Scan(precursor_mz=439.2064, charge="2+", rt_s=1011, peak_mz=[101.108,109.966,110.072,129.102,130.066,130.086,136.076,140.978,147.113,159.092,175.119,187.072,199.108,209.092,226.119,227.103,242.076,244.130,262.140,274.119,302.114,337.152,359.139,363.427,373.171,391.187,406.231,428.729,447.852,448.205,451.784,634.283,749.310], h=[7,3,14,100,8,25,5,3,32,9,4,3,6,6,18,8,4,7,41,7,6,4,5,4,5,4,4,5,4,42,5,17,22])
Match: KDWGEDK (99%)
Chemical formula: C38H56N10O14; Calculated mass: 876.3977 Da; Intensity explained: 81%; Backbone bonds with an ion: 6 of 6; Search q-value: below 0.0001; Protein match: Uncharacterized protein (FUT82_14265, A0A0B7GWS4)
Peak identities: 101.11 is a1, 129.10 is y1-H2O, 130.09 is y1-NH3, 147.11 is y1, 159.09 is W immonium, 187.07 is internal GE, 226.12 is b2-H2O, 227.10 is b2-NH3, 244.13 is b2, 262.14 is y2, 274.12 is internal DW-CO, 302.11 is internal DW, 373.17 is y3-H2O, 391.19 is y3, 448.21 is y4, 634.28 is y5, 749.31 is y6

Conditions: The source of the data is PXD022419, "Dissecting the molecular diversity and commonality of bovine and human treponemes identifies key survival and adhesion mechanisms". Conditions of this sample: material: cell pellet. Cleavage enzyme: trypsin. The instrument used was Q Exactive.